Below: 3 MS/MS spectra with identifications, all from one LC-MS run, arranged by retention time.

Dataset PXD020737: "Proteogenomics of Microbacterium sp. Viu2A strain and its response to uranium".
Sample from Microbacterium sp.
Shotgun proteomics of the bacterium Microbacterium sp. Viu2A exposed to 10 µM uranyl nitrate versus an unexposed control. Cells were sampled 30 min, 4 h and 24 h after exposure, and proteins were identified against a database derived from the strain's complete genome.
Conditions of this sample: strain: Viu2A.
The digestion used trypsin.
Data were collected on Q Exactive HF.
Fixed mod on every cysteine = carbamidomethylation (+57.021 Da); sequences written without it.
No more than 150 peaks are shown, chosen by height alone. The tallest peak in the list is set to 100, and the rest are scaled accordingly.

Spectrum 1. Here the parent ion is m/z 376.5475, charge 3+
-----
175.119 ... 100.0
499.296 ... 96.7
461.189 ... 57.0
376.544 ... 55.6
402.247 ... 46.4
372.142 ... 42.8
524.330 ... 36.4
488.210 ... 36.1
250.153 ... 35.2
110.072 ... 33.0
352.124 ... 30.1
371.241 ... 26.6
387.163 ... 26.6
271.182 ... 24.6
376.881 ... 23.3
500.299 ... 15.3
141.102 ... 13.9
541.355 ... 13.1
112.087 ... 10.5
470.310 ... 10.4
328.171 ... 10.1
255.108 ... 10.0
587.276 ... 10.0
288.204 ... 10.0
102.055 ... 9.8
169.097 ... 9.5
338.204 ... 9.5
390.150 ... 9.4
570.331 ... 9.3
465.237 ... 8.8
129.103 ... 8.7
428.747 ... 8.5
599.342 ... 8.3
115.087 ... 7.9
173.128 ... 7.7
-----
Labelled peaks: [(175.119, "y1"), (541.355, "y4"), (271.182, "y4^2+"), (371.241, "y6^2+"), (428.747, "y7^2+"), (338.204, "y8^3+"), (387.163, "b3"), (488.210, "b4"), (587.276, "b5"), (524.330, "y4-17"), (255.108, "b2-17"), (112.087, "immonium R-17")]
Ranked matches: {"DRDTVPIRR": 0.99}
Further peaks fit a co-eluting peptide: HDHAPAPGGIR, 3+, precursor 376.53. Ions: y2 288.204, b3 390.150, y4 402.247, b4 461.189, y5 499.296, y6 570.331

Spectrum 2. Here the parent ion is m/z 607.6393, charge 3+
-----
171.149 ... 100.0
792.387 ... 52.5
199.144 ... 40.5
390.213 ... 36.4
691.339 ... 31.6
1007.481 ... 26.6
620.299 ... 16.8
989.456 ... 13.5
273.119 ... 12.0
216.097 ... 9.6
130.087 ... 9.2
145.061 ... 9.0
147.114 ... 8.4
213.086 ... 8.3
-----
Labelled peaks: [(147.114, "y1"), (390.213, "y3"), (620.299, "y5"), (691.339, "y6"), (792.387, "y7"), (1007.481, "y9"), (199.144, "b2"), (130.087, "y1-17"), (989.456, "y9-18"), (171.149, "a2"), (145.061, "internal SG"), (216.097, "internal SQ"), (273.119, "internal SGQ")]
Ranked matches: {"VVSGQTEISQTATEGWK": 0.90}

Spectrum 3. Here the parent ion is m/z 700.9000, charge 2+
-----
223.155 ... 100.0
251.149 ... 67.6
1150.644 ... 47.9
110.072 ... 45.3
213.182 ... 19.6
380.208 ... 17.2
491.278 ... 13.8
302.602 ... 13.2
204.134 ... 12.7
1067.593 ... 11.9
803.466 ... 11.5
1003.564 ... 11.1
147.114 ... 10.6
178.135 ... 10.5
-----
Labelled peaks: [(147.114, "y1"), (204.134, "y2"), (491.278, "y5"), (803.466, "y9"), (1003.564, "y11"), (1150.644, "y12"), (251.149, "b2"), (380.208, "b3-18"), (223.155, "a2"), (110.072, "immonium H")]
Ranked matches: {"HIFVTGGVVSSLGK": 0.90}